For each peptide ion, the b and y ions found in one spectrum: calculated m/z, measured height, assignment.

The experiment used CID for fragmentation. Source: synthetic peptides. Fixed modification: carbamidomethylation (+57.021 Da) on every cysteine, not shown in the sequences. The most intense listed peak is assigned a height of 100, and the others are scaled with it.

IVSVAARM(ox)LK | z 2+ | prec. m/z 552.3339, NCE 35
213.160 25 b2
260.197 6 y2
300.192 8 b3
317.689 1 y5++
349.221 1 b7++
353.207 12 y6++
399.260 4 b4
402.742 10 y7++
407.232 7 y3
422.739 8 b8++
446.258 100 y8++
470.297 7 b5
479.281 9 b9++
495.792 32 y9++
563.333 6 y4
634.370 22 y5
697.436 6 b7
705.408 42 y6
804.476 18 y7
844.471 13 b8
891.508 55 y8
957.555 80 b9
990.576 2 y9

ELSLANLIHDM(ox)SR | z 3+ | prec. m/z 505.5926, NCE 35
175.119 1 y1
205.097 1 y3++
243.134 1 b2
262.151 1 y2
330.166 1 b3
331.140 6 y5++
387.682 14 y6++
409.186 1 y3
443.250 1 b4
444.224 12 y7++
496.282 15 b9++
501.245 3 y8++
514.287 1 b5
524.213 1 y4
536.764 100 y9++
553.796 1 b10++
593.306 10 y10++
636.822 20 y11++
661.272 5 y5
670.829 1 b12++
693.364 1 y12++
741.414 1 b7
774.356 2 y6

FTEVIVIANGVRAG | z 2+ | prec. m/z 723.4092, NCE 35
249.123 1 b2
303.178 9 y3
378.166 1 b3
379.219 1 y8++
402.246 2 y4
459.267 7 y5
477.234 3 b4
485.296 1 y10++
573.310 11 y6
590.318 7 b5
599.351 1 y12++
644.347 12 y7
650.375 100 b12++
685.893 18 b13++
689.387 7 b6
757.432 8 y8
802.471 9 b7
856.500 9 y9
873.508 11 b8
969.584 4 y10
987.551 5 b9
1044.572 3 b10
1068.652 1 y11
1143.641 12 b11
1197.695 1 y12
1298.743 1 y13
1299.742 1 b12

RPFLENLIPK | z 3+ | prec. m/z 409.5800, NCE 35
122.586 1 y2++
147.113 2 y1
179.128 1 y3++
201.118 1 b3++
235.670 3 y4++
244.166 59 y2
254.161 71 b2
257.660 8 b4++
292.692 20 y5++
322.182 31 b5++
357.213 62 y6++
357.250 62 y3
379.203 23 b6++
401.230 24 b3
413.755 1 y7++
435.745 63 b7++
470.334 22 y4
487.289 100 y8++
492.287 100 b8++
514.314 18 b4
540.814 6 b9++
584.377 38 y5
643.356 13 b5
713.419 16 y6
757.399 9 b6
826.503 1 y7
870.483 9 b7
983.567 1 b8

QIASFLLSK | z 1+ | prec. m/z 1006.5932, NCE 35
313.187 9 b3
347.229 31 y3
400.219 5 b4
460.313 61 y4
547.287 21 b5
607.381 40 y5
660.372 69 b6
694.413 69 y6
765.451 100 y7
773.456 77 b7
860.488 64 b8
878.535 15 y8

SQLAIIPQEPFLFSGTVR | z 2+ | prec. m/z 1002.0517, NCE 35
329.182 2 b3
375.235 1 y3
400.219 4 b4
432.257 1 y4
513.303 14 b5
519.289 2 y5
626.387 23 b6
640.835 1 y11++
666.357 2 y6
689.362 4 y12++
723.440 1 b7
745.904 4 y13++
779.441 1 y7
802.446 1 y14++
851.499 1 b8
894.506 2 y16++
926.509 1 y8
958.536 1 y17++
980.541 6 b9
1023.562 8 y9
1077.594 1 b10
1152.605 2 y10
1224.662 1 b11
1280.663 1 y11
1337.746 1 b12
1377.716 100 y12
1484.815 1 b13
1490.800 14 y13
1571.847 1 b14
1603.884 2 y14
1628.868 1 b15
1674.921 1 y15
1729.916 1 b16
1788.005 1 y16
1828.984 1 b17

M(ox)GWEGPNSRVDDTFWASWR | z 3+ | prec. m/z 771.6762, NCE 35
260.137 1 y4++
353.177 1 y5++
361.198 2 y2
391.143 16 b3
426.711 2 y6++
448.230 8 y3
477.235 2 y7++
516.222 4 b9++
519.267 13 y4
520.186 14 b4
534.749 2 y8++
565.756 3 b10++
577.208 4 b5
592.262 3 y9++
623.269 7 b11++
641.796 6 y10++
674.260 3 b6
680.783 11 b12++
705.347 40 y5
719.847 8 y11++
731.307 9 b13++
763.363 28 y12++
804.841 10 b14++
852.415 13 y6
897.421 100 y15++
897.881 100 b15++
933.399 5 b16++
953.463 21 y7
976.915 4 b17++
1068.490 9 y8
1069.955 8 b18++
1130.505 1 b10
1183.517 4 y9
1245.532 2 b11
1282.585 2 y10
1360.559 1 b12
1461.606 1 b13
1608.675 1 b14

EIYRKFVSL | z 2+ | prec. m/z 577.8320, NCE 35
219.134 83 y2
243.134 10 b2
297.186 1 y5++
318.202 10 y3
345.700 3 b5++
375.237 4 y6++
406.197 2 b3
419.235 16 b6++
456.769 40 y7++
465.271 9 y4
468.769 46 b7++
512.285 92 b8++
513.311 88 y8++
562.298 22 b4
593.366 13 y5
690.393 56 b5
749.467 15 y6
837.462 53 b6
912.530 50 y7
936.530 100 b7
1023.562 4 b8
1025.614 1 y8

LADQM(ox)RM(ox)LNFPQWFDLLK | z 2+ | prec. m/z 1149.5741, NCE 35
373.281 18 y3
428.214 2 b4
488.308 10 y4
553.260 1 b9++
575.249 2 b5
597.321 1 y9++
626.794 1 b10++
635.376 12 y5
675.321 11 b11++
731.350 7 b6
739.350 8 b12++
784.403 2 y12++
821.456 25 y6
832.390 11 b13++
878.386 8 b7
905.924 10 b14++
935.971 26 y14++
949.514 6 y7
963.437 16 b15++
991.470 41 b8
1000.000 78 y15++
1019.979 23 b16++
1046.567 100 y8
1057.514 20 y16++
1076.521 29 b17++
1105.513 53 b9
1193.635 22 y9
1252.581 74 b10
1307.678 14 y10
1349.634 12 b11
1420.762 4 y11
1477.693 15 b12
1567.798 4 y12
1663.772 8 b13
1723.899 5 y13
1810.840 4 b14
1925.867 19 b15

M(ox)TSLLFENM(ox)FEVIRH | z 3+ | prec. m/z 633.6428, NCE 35
213.135 1 y3++
249.090 11 b2
262.669 1 y4++
312.178 8 y2
327.190 1 y5++
336.122 1 b3
400.724 2 y6++
425.262 8 y3
449.206 2 b4
474.242 2 y7++
524.330 7 y4
531.263 16 y8++
562.291 4 b5
595.785 22 y9++
653.373 7 y5
669.319 87 y10++
709.359 2 b6
725.861 82 y11++
782.403 58 y12++
800.441 8 y6
825.919 100 y13++
838.401 2 b7
872.426 11 b14++
876.443 16 y14++
947.477 1 y7
952.444 1 b8
1061.520 1 y8
1099.480 1 b9
1190.562 1 y9
1246.548 1 b10
1337.631 1 y10
1375.591 1 b11
1474.659 1 b12
1587.743 1 b13